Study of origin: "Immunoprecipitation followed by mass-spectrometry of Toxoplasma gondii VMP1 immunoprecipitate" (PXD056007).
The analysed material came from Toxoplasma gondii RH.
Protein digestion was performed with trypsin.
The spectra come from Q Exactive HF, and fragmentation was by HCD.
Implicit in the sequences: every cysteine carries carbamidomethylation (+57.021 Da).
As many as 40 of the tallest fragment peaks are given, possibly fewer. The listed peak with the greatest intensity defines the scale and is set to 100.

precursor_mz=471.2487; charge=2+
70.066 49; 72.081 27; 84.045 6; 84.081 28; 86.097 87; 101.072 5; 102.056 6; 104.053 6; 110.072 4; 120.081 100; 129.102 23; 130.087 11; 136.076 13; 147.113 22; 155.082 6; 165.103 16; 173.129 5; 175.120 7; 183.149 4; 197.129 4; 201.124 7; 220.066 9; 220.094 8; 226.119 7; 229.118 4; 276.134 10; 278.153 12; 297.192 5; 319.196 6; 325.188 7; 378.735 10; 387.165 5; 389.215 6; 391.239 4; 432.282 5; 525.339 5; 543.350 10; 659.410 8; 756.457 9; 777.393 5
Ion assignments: 147.113 is y1, 278.153 is y2, 391.239 is y3, 276.134 is b2, 129.102 is y1-H2O, 130.087 is y1-NH3, 777.393 is y6-NH3, 387.165 is b3-NH3, 389.215 is int QFI, 84.045 is immonium Q-NH3, 84.081 is immonium K-NH3, 86.097 is immonium L/I, 101.072 is immonium Q, 104.053 is immonium M, 120.081 is immonium F
Candidate sequences:
1. FQQFIMK, probability 95%
Modifications: none
Chemical formula: C45H68N10O10S
Calculated monoisotopic mass: 940.4841 Da
Precursor error: -1.3 ppm
Explained intensity: 58%
Bonds covered: 4 of 6
Neutral mass: 940.483 Da